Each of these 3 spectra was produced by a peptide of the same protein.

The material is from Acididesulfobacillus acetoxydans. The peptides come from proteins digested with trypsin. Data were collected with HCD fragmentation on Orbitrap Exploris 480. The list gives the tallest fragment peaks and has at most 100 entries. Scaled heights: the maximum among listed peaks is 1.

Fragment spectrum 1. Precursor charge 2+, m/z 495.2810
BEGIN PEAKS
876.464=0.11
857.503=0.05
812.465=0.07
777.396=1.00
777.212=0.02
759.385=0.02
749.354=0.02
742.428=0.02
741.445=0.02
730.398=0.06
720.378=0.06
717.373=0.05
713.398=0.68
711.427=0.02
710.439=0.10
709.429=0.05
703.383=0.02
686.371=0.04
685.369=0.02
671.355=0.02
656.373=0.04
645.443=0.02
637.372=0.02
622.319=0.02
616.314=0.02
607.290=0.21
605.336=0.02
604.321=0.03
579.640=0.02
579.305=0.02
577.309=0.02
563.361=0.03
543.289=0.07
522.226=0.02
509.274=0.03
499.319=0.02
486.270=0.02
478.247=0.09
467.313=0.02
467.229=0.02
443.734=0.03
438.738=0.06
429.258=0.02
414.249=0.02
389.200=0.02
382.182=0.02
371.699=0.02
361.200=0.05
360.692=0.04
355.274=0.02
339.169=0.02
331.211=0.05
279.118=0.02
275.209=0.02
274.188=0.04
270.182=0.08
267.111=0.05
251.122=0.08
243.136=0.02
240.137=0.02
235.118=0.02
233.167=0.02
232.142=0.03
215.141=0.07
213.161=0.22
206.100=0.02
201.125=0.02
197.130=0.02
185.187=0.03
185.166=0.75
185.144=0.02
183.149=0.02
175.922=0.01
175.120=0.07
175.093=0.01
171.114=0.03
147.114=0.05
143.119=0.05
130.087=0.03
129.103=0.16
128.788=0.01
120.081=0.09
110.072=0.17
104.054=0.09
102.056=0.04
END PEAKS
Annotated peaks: [(175.120, "y1"), (232.142, "y2"), (331.211, "y3"), (478.247, "y4"), (607.290, "y5"), (720.378, "y6"), (360.692, "y6^2"), (777.396, "y7"), (389.200, "y7^2"), (876.464, "y8"), (438.738, "y8^2"), (213.161, "b2"), (270.182, "b3"), (414.249, "y4-64"), (543.289, "y5-64"), (656.373, "y6-64"), (713.398, "y7-64"), (759.385, "y7-18"), (812.465, "y8-64"), (185.166, "a2"), (486.270, "p-18^2"), (143.119, "internal GL-28"), (171.114, "internal GL"), (215.141, "internal LE-28"), (243.136, "internal LE"), (102.056, "immonium E"), (104.054, "immonium M")]
Putative IDs:
1. LVGLEM[Oxidation]VGR [0.99]

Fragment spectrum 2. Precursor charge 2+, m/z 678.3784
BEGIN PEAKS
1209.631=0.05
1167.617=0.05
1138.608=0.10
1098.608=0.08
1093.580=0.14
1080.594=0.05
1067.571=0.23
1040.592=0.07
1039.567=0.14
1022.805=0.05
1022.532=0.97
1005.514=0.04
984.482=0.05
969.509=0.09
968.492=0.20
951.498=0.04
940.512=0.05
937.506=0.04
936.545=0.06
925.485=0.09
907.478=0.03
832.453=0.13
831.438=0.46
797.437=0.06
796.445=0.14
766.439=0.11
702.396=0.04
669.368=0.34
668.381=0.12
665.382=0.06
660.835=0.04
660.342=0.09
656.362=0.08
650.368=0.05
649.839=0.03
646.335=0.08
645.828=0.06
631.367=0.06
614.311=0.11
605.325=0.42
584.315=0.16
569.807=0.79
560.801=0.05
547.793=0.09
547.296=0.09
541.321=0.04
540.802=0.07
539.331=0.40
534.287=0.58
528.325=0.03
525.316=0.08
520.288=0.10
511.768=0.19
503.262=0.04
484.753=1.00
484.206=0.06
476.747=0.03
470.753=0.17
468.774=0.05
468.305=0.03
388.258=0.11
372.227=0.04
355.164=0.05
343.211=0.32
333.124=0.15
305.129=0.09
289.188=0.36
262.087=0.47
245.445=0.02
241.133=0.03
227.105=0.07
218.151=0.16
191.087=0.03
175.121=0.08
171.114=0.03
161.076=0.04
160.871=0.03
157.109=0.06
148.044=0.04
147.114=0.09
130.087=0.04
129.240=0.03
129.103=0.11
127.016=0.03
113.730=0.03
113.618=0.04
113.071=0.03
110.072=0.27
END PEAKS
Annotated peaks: [(147.114, "y1"), (218.151, "y2"), (289.188, "y3"), (388.258, "y4"), (525.316, "y5"), (1098.608, "y10"), (631.367, "b5"), (702.396, "b6"), (831.438, "b7"), (968.492, "b8"), (484.753, "b8^2"), (1067.571, "b9"), (534.287, "b9^2"), (1138.608, "b10"), (569.807, "b10^2"), (1209.631, "b11"), (605.325, "b11^2"), (129.103, "y1-18"), (130.087, "y1-17"), (1080.594, "y10-18"), (540.802, "y10-18^2"), (241.133, "b2-17"), (560.801, "b10-18^2"), (1039.567, "a9"), (669.368, "p-18^2"), (171.114, "internal VA"), (110.072, "immonium H")]
Putative IDs:
1. RTPLYAEHVAAK [0.99]
Probable co-eluting peptide: GGM[Oxidation]APEQEPVPAR (2+), giving y1 175.121, b3 262.087, b4 333.124, y3 343.211, y5 539.331, y9 1022.532

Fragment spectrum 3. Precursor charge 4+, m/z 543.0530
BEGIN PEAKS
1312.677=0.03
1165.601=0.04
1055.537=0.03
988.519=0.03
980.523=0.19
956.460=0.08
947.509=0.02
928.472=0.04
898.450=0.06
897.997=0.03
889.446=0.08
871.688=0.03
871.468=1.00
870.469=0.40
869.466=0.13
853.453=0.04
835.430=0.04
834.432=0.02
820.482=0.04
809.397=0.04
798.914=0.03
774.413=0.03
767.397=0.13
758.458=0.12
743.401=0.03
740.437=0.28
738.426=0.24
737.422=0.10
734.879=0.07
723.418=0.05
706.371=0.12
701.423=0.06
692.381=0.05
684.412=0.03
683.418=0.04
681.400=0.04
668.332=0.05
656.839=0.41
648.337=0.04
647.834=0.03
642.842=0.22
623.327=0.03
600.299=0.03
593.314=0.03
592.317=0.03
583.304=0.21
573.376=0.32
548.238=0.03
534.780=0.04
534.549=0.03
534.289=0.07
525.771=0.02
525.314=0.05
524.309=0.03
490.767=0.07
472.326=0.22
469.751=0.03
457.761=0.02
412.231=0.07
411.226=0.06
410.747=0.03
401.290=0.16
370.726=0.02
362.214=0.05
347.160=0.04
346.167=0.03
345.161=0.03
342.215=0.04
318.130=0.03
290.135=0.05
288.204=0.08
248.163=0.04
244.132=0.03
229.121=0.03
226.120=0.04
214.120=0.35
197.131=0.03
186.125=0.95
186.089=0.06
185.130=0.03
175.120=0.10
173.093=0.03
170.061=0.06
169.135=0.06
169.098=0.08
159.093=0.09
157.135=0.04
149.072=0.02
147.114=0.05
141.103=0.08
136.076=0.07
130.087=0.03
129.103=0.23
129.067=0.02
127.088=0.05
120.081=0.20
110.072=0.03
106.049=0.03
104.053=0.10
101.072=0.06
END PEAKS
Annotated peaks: [(175.120, "y1"), (288.204, "y2"), (401.290, "y3"), (472.326, "y4"), (573.376, "y5"), (701.423, "y6"), (758.458, "y7"), (229.121, "b2"), (1165.601, "b11"), (583.304, "b11^2"), (1312.677, "b12"), (656.839, "b12^2"), (706.371, "b13^2"), (734.879, "b14^2"), (798.914, "b15^2"), (683.418, "y6-18"), (684.412, "y6-17"), (342.215, "y6-18^2"), (740.437, "y7-18"), (370.726, "y7-18^2"), (897.997, "y17-18^2"), (647.834, "b12-18^2"), (648.337, "b12-17^2"), (623.327, "internal PSRPQG"), (101.072, "immonium Q"), (120.081, "immonium F")]
Putative IDs:
1. LDKPSRPQGEGFVGQTALLR [0.99]

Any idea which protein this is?
Aminomethyltransferase (gcvT, A0A8S0WQU4).

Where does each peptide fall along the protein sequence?
RTPLYAEHVAAK (6-17), LDKPSRPQGEGFVGQTALLR (263-282), LVGLEMVGR (292-300).

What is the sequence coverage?
41 out of 374 residues (11%).